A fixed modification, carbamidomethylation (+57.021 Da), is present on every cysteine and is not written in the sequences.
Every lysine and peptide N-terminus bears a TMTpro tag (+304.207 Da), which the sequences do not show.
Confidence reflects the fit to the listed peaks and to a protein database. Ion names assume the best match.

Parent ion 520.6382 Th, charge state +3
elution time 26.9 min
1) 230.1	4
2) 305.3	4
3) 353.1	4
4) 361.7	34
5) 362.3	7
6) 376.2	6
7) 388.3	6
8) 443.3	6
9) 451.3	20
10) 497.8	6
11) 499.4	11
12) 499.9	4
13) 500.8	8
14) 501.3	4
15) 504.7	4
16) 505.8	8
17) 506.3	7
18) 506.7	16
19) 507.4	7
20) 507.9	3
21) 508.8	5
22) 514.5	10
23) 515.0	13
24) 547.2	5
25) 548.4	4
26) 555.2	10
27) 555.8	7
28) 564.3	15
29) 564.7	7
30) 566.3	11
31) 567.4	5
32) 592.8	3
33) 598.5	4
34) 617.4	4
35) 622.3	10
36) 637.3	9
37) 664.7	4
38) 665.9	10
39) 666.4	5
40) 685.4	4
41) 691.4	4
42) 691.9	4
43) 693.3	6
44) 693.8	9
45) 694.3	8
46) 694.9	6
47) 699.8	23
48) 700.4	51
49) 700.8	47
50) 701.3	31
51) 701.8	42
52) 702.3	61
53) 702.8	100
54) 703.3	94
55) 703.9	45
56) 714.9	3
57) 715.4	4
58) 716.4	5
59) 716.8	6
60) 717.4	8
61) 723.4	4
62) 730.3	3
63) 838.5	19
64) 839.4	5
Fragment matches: {"451.3": "y1 +K", "566.3": "y2 +D", "376.2": "b1 +A", "622.3": "b3 +FV", "723.4": "b4 +T", "838.5": "b5 +D", "555.2": "b7 2+ +RD", "515.0": "parent-H2O 3+", "567.4": "y2 M+1", "839.4": "b5 M+1"}
Ranking: {"AFVTDRDK": 0.90}
Theoretical neutral mass: 1558.8964 Da
Mass error: -2.3 ppm
Intensity explained: 12%
Cleavages seen: 6 of 7
Observed mass: 1558.893 Da

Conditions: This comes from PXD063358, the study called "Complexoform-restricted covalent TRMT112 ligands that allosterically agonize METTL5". Organism: Homo sapiens. Conditions of this sample: strain: Ramos; material: cells; extract: streptavidin enrichment of probe-labelled proteins (protein-directed ABPP); method: TMT multiplex, MS3, Orbitrap; multiplexed conditions: DMSO or competitors FWG-1A, FWG-1B, FWG-2A, FWG-2B (50 µM, 3 h) followed by alkyne probes FWG-3A, FWG-3B, FWG-4A, FWG-4B (10 µM, 1 h); fraction: 07. enzyme=trypsin. Fragmentation method: CID. Fragment tolerance: 0.5 m/z.